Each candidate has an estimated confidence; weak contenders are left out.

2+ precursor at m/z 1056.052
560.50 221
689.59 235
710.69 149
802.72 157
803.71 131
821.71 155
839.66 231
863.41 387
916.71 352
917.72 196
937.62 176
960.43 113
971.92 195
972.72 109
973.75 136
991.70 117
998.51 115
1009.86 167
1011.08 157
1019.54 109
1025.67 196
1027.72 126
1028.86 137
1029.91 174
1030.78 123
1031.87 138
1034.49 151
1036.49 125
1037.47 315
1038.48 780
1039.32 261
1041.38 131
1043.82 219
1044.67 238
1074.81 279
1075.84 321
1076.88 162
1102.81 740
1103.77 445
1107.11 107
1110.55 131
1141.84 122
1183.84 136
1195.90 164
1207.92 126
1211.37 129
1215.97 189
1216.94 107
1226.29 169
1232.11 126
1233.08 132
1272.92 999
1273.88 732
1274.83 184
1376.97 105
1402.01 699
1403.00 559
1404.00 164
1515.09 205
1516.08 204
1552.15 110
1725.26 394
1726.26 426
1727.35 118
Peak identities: 560.50 = y5, 689.59 = y6 +E, 802.72 = y7 +L, 916.71 = y8 +N, 1102.81 = y9 +W, 1215.97 = y10 +L, 1272.92 = y11 +G, 1402.01 = y12 +E, 1515.09 = y13 +L, 1725.26 = y15 +PL, 863.41 = y15++, 710.69 = b7, 839.66 = b8 +E, 1009.86 = b10 +GL, 1195.90 = b11 +W, 1552.15 = b14 +NLE, 821.71 = b8-H2O, 991.70 = b10-H2O, 917.72 = y8 isotope, 1103.77 = y9 isotope, 1216.94 = y10 isotope, 1273.88 = y11 isotope, 1403.00 = y12 isotope, 1516.08 = y13 isotope, 1726.26 = y15 isotope
Shortlist:
1. PTTSPLLEGLWNLEWAGAR | very strong, 99%
Modified residues: none; Elemental formula: C97H147N25O28; Monoisotopic mass: 2110.0847 Da; Bonds covered: 10 of 18; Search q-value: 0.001; Stretches of unproven order: P1-S4, P5-L6, W15-R19

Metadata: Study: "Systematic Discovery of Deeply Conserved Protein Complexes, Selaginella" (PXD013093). This one is from Selaginella moellendorffii. Conditions of this sample: run type: fraction series; material: green tissue; extract: native protein extract, size exclusion chromatography; fraction: SEC fraction 23. The sample was digested using trypsin. Tandem mass spectra were obtained on Orbitrap Fusion Lumos. The fragment scans are low resolution (about ±0.5 m/z).